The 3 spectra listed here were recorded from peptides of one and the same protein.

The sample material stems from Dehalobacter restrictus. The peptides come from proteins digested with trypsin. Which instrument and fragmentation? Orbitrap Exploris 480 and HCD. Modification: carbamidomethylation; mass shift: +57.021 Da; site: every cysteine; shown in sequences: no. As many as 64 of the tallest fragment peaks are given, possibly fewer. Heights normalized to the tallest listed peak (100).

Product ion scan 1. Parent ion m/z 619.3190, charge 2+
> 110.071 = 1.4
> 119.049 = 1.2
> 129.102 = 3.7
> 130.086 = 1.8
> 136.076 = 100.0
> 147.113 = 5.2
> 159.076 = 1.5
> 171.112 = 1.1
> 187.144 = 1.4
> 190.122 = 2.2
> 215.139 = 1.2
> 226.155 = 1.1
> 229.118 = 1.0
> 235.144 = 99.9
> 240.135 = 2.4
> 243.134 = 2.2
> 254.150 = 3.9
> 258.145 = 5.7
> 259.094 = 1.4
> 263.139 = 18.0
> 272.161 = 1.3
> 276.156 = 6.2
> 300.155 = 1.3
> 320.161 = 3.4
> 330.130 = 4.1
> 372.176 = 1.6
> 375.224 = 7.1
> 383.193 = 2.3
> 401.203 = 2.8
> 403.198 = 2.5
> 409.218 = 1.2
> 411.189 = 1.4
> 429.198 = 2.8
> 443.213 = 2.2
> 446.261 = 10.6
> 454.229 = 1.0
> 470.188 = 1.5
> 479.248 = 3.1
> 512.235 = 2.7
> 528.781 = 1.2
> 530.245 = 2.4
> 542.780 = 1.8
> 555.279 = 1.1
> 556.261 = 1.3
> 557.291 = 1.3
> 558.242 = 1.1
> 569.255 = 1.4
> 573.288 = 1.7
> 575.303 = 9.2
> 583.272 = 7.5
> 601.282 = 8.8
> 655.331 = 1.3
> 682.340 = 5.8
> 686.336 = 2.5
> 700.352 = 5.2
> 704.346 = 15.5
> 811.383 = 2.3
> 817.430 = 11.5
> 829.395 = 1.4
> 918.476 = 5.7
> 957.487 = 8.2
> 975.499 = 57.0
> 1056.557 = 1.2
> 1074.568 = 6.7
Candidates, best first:
- YVGTIEEAVEK, 0.99
Peak labels:
ion	m/z
immonium Y	136.076
a2	235.144
y9	975.499
b2	263.139
y6	704.346
y7	817.430
y4	446.261
y5	575.303
y9-H2O	957.487
y3	375.224
y10	1074.568
y2	276.156
y2-H2O	258.145
y8	918.476
y1	147.113
EEA internal	330.130
GTI-H2O internal	254.150
y1-H2O	129.102
b3	320.161
y9-H2O^2	479.248
EEAV internal	429.198
GTIE internal	401.203
y6-H2O	686.336
b4-H2O	403.198
IEEA internal	443.213
IE internal	243.134
y1-NH3	130.086
IEE internal	372.176
GT internal	159.076
EE internal	259.094
TI-CO internal	187.144
GTI internal	272.161
EAV internal	300.155
y5-H2O	557.291
y7^2	409.218
y10-H2O	1056.557
TI internal	215.139
y10-H2O^2	528.781
AV internal	171.112
VE internal	229.118

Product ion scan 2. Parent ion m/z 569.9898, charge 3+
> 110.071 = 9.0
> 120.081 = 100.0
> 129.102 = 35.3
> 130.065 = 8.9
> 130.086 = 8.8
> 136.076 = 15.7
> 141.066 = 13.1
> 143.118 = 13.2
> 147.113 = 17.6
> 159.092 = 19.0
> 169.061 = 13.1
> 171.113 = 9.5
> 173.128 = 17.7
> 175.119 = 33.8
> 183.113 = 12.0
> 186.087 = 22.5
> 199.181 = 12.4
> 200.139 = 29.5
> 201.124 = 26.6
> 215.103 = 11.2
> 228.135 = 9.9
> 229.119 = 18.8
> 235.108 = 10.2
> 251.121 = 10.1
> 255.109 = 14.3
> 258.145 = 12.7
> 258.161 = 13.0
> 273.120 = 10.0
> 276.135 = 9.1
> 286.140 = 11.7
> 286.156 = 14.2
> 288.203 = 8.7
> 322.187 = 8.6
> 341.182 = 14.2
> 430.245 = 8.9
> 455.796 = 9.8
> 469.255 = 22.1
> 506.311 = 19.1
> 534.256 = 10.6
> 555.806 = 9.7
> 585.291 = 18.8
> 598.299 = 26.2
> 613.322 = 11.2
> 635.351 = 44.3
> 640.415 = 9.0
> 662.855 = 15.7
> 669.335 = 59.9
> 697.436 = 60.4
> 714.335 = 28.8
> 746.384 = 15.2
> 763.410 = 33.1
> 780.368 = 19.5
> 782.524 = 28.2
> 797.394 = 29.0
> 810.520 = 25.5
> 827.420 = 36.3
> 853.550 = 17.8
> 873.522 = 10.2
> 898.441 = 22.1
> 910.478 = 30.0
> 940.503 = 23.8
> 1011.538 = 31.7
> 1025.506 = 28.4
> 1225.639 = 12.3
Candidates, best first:
- LRVGLTGLTQAEFFR, 0.99
Peak labels:
ion	m/z
immonium F	120.081
b7	697.436
y5	669.335
y1	175.119
y6	797.394
a8	782.524
y4	598.299
b8	810.520
y3	469.255
y7	898.441
y6-NH3	780.368
b6	640.415
y2	322.187
Probable co-eluting peptide: ANSIVDVALLEHCLR (3+), giving b2 186.087, b3 273.120, y2 288.203, y4 585.291, y5 714.335, y6 827.420, y7 940.503, y8 1011.538, y10 1225.639

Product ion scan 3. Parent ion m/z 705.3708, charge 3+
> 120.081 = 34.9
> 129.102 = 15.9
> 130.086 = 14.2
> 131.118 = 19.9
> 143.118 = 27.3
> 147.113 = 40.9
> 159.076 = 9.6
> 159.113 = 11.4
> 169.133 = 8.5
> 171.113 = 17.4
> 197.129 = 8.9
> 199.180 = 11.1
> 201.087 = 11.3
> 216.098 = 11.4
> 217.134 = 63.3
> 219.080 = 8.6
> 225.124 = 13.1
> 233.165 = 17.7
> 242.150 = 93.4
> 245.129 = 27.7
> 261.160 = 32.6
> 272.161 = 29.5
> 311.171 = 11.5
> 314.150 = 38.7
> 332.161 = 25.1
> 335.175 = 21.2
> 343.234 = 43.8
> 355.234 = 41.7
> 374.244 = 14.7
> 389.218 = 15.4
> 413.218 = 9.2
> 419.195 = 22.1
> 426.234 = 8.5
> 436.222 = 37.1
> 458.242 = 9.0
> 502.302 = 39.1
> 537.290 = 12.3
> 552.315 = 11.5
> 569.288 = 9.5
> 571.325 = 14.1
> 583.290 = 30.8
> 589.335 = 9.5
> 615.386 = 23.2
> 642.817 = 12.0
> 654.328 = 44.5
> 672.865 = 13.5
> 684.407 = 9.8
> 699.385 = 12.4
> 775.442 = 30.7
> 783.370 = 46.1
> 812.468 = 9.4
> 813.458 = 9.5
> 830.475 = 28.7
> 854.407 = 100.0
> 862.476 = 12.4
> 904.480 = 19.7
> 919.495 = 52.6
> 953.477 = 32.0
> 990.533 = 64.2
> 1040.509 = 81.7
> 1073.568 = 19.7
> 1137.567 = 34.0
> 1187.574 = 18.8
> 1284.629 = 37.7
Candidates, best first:
- IQIFLSQPFSVAEAFTGMK, 0.99
Peak labels:
ion	m/z
y8	854.407
b2	242.150
y10	1040.509
PF-CO internal	217.134
y7	783.370
y6	654.328
b3	355.234
y1	147.113
b4	502.302
PFS-H2O internal	314.150
y12	1284.629
y4	436.222
immonium F	120.081
IF internal	261.160
y9	953.477
y5	583.290
b7	830.475
PF internal	245.129
VA-CO internal	143.118
PFS internal	332.161
b5	615.386
y4-NH3	419.195
y3	335.175
y11	1187.574
IF-CO internal	233.165
VA internal	171.113
y1-H2O	129.102
QIF internal	389.218
IFL internal	374.244
y1-NH3	130.086
b2-NH3	225.124
y12^2	642.817
SQ internal	216.098
AE internal	201.087
b6-H2O	684.407
TG internal	159.076
b7-H2O	812.468
LSQP internal	426.234

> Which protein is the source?
ATP synthase subunit beta (atpD, A0A857DMA9).

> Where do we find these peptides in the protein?
LRVGLTGLTQAEFFR (221-235), IQIFLSQPFSVAEAFTGMK (401-419), YVGTIEEAVEK (450-460).

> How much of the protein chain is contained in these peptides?
Out of 467 residues, 45; that is 10%.